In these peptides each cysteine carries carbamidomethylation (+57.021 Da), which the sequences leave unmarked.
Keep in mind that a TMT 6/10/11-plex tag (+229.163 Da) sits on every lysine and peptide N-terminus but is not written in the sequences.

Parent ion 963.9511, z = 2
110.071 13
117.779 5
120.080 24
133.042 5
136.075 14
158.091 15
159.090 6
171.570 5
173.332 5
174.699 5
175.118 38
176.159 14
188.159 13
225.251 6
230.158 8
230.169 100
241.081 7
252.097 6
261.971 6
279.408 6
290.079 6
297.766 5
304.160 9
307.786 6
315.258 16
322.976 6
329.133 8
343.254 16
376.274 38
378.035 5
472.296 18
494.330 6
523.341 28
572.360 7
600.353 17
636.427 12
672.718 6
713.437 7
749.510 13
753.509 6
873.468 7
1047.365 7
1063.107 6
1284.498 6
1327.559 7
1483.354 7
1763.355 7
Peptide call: LEQLCEEFSEEER
Est. probability: 99%
Chemical formula: C78[13C]4H128N19[15N]O31S; Error: -0.2 ppm; Explained intensity: 48%; Bond coverage: 7 of 12; Source protein: Gametogenetin-binding protein 2 (GGNBP2, Q9H3C7); Location: 352-364; Species: Homo sapiens; Observed mass: 1925.888 Da; Stretches of unproven order: E6-E11
Fragment ions: 120.080 F immonium | 133.042 C(cam) immonium | 158.091 y(1)-17 | 175.118 y(1) | 230.169 cleaved tag | 304.160 y(2) | 315.258 a(1) | 343.254 b(1) | 472.296 b(2) | 572.360 a(3) | 600.353 b(3) | 713.437 b(4) | 873.468 b(5)

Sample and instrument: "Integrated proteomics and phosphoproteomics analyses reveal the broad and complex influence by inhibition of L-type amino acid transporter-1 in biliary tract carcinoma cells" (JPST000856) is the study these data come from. The sample was prepared from Homo sapiens. Conditions of this sample: strain: KKU-100; material: biliary tract cancer cells; extract: whole proteome. Peptides were produced with trypsin as the protease. The instrument in this experiment was Q Exactive.